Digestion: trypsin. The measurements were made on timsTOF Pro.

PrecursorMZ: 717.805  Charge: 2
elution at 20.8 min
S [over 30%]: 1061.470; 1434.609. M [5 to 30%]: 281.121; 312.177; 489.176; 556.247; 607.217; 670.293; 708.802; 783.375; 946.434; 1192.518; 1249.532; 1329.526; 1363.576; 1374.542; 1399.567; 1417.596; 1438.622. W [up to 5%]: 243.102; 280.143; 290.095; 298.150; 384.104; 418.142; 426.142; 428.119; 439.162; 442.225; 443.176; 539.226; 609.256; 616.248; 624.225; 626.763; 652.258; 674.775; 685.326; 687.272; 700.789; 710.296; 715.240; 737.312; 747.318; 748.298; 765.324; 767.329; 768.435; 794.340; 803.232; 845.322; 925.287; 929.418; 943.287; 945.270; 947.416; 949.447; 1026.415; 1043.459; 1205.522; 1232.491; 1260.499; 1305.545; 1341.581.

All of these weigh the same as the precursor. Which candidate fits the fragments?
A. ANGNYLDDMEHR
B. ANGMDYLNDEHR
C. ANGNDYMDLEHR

The answer is B. Per candidate, the matched b and y ions number 5 for A, 12 for B and 5 for C.

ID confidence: secure, 99%
Annotation:
  1434.609 precursor
  1061.470 y8
  1249.532 y10
  670.293 y5
  783.375 y6
  946.434 y7
  1192.518 y9
  1363.576 y11
  312.177 y2
  556.247 y4
  708.802 precursor-18(2+)
  489.176 b5
  1232.491 y10-17
  1043.459 y8-18
  748.298 b7-17
  747.318 b7-18
  418.142 internal-NGMD
  765.324 b7
  1260.499 b11
  539.226 y4-17
  929.418 y7-17